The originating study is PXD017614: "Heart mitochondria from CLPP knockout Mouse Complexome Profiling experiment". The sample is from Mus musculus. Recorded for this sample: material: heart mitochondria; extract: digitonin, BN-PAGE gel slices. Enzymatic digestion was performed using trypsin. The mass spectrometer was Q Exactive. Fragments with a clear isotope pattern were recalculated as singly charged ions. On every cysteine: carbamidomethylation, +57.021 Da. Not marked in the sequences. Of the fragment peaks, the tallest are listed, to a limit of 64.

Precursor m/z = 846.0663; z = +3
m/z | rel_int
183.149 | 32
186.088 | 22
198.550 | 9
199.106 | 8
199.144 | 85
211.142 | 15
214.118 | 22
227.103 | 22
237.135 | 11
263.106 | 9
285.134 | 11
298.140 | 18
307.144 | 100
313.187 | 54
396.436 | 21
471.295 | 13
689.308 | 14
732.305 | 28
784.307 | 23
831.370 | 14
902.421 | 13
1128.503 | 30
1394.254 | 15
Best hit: VVNAPIFHVNSDDPEAVM[Dioxidation]YVCK
ID confidence: outside chance
Alternatives: none
Observed mass: 2535.177 Da
Matched peaks: 183.149 = int(PI-CO); 186.088 = int(NA); 199.106 = int(PE-CO); 199.144 = b2; 211.142 = int(PI); 214.118 = int(VN); 227.103 = int(PE); 237.135 = int(HV); 263.106 = int(VM[Dioxidation]); 285.134 = int(FH); 298.140 = int(PEA); 307.144 = y2; 313.187 = b3; 732.305 = y5; 831.370 = y6; 902.421 = y7; 1128.503 = y9